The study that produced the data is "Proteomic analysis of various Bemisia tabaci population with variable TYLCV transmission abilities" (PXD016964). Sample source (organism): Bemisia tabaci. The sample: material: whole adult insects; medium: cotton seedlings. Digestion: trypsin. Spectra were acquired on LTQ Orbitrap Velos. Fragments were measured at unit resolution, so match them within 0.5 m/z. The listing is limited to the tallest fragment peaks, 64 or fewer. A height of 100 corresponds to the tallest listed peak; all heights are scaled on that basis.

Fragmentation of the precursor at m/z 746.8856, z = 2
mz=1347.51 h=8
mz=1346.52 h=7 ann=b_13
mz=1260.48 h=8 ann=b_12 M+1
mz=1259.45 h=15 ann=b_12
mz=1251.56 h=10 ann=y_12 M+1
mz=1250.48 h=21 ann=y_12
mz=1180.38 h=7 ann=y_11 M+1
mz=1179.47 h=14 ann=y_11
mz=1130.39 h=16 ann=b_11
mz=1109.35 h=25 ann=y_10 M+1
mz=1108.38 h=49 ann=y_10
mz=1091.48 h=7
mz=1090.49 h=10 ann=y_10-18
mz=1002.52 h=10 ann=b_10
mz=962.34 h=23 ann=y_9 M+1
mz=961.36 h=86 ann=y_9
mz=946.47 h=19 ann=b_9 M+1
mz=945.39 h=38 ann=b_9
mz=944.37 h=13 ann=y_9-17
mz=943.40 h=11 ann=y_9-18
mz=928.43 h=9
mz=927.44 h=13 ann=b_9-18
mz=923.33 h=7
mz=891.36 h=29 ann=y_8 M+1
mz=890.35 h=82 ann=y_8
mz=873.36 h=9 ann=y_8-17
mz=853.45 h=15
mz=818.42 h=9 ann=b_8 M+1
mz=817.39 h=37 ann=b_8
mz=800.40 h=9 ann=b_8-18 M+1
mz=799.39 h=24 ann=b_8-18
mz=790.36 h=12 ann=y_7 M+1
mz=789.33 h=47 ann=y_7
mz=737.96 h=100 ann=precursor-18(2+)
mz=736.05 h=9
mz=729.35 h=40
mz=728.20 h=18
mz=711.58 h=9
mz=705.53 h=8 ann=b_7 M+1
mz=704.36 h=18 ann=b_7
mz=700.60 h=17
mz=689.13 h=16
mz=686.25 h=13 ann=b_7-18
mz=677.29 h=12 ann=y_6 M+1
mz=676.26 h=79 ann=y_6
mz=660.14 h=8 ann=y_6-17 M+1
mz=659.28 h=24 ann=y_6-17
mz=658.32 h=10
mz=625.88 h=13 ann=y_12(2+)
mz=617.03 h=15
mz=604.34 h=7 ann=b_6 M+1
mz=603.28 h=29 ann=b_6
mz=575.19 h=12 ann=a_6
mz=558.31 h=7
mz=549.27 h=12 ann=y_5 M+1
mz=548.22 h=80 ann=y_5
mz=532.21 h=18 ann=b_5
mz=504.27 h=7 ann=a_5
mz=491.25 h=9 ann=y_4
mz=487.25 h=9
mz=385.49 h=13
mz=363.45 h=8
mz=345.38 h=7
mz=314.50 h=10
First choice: LEAAFATLQGQESK - very high, 99%
Modified residues: none
Formula: C65H105N17O23
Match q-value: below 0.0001
Measured neutral mass: 1491.757 Da
Residues the ladder does not order: L1-E2